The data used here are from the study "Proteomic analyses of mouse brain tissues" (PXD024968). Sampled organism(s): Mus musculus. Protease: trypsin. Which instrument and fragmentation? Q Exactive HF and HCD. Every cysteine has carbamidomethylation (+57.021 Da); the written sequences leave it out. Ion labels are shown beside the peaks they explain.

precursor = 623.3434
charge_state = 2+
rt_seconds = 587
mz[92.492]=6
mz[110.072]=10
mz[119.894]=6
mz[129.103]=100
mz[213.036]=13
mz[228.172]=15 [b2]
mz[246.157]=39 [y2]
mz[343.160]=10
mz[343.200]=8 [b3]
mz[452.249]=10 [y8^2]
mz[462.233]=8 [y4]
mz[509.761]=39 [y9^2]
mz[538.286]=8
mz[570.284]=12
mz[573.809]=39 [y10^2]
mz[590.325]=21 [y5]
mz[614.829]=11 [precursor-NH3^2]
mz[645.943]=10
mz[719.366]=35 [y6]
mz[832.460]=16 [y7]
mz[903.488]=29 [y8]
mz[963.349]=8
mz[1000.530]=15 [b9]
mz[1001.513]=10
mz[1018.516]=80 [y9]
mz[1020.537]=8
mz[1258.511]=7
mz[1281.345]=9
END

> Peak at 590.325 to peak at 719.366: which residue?
The step is 129.041; glutamate (E) has residue mass 129.043 and matches it.

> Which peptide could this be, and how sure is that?
VKDALEKSEAR 99%

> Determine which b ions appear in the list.
b2, b3 and b9.

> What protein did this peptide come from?
Myosin-6 (Myh6, Q02566), residues 861 to 871 (other genes whose proteins hold it: 1).